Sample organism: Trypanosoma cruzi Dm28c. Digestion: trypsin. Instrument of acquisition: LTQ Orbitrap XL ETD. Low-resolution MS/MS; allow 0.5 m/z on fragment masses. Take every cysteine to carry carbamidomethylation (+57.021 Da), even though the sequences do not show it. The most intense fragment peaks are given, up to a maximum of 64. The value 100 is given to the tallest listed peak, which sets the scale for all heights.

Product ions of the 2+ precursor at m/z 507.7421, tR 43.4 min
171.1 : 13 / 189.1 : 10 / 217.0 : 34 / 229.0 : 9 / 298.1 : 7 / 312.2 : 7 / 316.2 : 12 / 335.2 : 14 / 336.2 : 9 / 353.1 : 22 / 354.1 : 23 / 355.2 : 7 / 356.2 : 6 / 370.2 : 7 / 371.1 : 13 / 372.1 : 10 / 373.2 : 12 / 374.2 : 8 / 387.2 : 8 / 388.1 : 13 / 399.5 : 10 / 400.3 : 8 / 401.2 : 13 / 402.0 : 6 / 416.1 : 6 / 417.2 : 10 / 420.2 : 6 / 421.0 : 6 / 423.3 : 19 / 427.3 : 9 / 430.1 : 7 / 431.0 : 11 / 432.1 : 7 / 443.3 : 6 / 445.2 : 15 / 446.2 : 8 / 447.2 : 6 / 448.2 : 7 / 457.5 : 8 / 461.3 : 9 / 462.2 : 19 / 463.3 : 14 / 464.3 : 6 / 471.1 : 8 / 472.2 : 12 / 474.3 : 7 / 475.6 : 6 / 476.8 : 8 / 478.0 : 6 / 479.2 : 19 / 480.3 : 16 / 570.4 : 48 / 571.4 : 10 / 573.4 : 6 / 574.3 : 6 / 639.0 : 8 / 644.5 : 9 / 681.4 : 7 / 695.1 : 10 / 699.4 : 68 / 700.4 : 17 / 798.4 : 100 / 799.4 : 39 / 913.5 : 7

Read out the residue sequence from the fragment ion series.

Neutral precursor mass: 1013.470 Da, from m/z 507.7421 at charge 2+.

y series | from C-terminus | start H2O + H+ (19.018):
y? 423.3: +404.3 = an unassigned stretch
y? 570.4: +147.1 = F
y? 699.4: +129.0 = E
y? 798.4: +99.0 = V
y? 913.5: +115.1 = D
Step from the final y ion to the whole peptide (MH+): 101.0 = T

Stepping through the b ions from the N-terminus, beginning from a proton (1.007):
b2 217.0: +216.0 = a gap that may be D + T, or E + S (this step gives no order)
b3 316.2: +99.2 = V
b4 445.2: +129.0 = E

From these steps alone: TDVEF<404.3>.

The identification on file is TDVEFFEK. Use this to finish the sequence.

- FEK: calculated 404.206, observed 404.3
Total: 1013.471 Da calculated, 1013.470 Da from the precursor.

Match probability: 0.99
Peaks accounted for: 189.1 -> a_2, 217.0 -> b_2, 298.1 -> b_3-H2O, 316.2 -> b_3, 417.2 -> a_4, 423.3 -> y_3, 427.3 -> b_4-H2O, 445.2 -> b_4, 570.4 -> y_4, 571.4 -> y_4 isotope, 574.3 -> b_5-H2O, 681.4 -> y_5-H2O, 699.4 -> y_5, 700.4 -> y_5 isotope, 798.4 -> y_6, 799.4 -> y_6 isotope, 913.5 -> y_7